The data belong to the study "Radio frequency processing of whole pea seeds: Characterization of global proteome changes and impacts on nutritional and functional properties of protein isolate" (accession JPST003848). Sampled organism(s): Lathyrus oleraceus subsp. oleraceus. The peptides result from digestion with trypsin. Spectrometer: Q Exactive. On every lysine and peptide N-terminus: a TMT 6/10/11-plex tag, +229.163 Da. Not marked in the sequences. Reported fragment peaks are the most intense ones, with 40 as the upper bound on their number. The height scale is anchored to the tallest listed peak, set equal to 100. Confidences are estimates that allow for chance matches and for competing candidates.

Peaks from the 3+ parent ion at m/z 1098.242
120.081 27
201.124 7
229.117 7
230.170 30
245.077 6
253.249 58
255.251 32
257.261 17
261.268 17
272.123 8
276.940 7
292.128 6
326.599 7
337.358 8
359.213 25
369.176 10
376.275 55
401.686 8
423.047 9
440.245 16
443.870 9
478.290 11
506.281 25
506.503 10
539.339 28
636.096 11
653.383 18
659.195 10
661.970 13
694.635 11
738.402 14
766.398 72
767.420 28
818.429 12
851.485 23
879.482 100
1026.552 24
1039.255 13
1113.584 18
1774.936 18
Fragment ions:
y1+	376.275
y2+	539.339
y3+	653.383
y4+	767.420
b1+	359.213
b2+	506.281
b4+	766.398
b5+	879.482
b6+	1026.552
b7+	1113.584
a2+	478.290
a4+	738.402
a5+	851.485
internal TV	201.124
internal DL	229.117
internal ED	245.077
internal VGD	272.123
immonium F	120.081
whole tag	230.170
Best match: EFPYLFSSVGDLTVGDVEDLLNNYK (90%)
Modifications: only the fixed ones; Calculated mass: 3291.6957 Da; Matched intensity: 64%; Source protein: Vacuolar protein sorting-associated protein 9A (KIW84_053940, A0A9D5ADW4); Residues: 351-375; Neutral mass: 3291.704 Da